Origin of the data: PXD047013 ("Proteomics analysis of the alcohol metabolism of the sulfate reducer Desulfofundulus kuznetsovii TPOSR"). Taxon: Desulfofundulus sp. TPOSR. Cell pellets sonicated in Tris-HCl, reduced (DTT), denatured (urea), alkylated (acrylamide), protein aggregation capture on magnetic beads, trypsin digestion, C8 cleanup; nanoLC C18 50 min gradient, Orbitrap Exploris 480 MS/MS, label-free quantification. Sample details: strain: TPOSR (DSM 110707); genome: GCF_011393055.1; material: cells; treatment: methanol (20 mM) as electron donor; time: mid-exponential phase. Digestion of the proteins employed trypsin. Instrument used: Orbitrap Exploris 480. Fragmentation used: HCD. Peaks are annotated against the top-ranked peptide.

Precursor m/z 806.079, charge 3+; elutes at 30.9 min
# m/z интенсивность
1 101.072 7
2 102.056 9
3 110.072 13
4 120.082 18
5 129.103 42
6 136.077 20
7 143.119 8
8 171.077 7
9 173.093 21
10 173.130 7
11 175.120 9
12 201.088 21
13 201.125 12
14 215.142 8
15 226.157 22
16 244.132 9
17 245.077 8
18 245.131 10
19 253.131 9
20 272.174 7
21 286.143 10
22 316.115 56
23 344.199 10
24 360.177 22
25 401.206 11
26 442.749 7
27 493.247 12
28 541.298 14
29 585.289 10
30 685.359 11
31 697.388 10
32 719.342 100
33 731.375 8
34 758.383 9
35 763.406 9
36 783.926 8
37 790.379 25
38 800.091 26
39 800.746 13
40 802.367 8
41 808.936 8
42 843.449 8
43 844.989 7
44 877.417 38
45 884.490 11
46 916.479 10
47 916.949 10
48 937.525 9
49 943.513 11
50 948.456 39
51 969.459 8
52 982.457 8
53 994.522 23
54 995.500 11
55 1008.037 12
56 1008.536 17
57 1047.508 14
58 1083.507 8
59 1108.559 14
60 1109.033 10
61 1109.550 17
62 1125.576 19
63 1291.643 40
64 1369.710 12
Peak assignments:
- y5+, 493.247
- y7+, 719.342
- y7++, 360.177
- y8+, 790.379
- y9+, 877.417
- y10+, 948.456
- y11+, 1047.508
- y13+, 1291.643
- y18++, 916.479
- y20++, 994.522
- y22++, 1108.559
- b2+, 201.088
- b3+, 316.115
- b6+, 585.289
- b11+, 1125.576
- b13+, 1369.710
- b13++, 685.359
- y1-H2O+, 129.103
- a2+, 173.093
- int PK, 226.157
- int ED, 245.077
- int PF, 245.131
- int DLG, 286.143
- int VPF, 344.199
- E immonium, 102.056
- F immonium, 120.082
Peptide candidates:
1. AEDLGVDTPKVPFVASAPEAMSGK, high, 90%
Formula: C106H170N26O36S; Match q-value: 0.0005; Neutral mass: 2415.215 Da; Order not fixed by the main ion series: A1-E2, G5-V6, D7-V11, P12-F13, P18-E19, A20-K24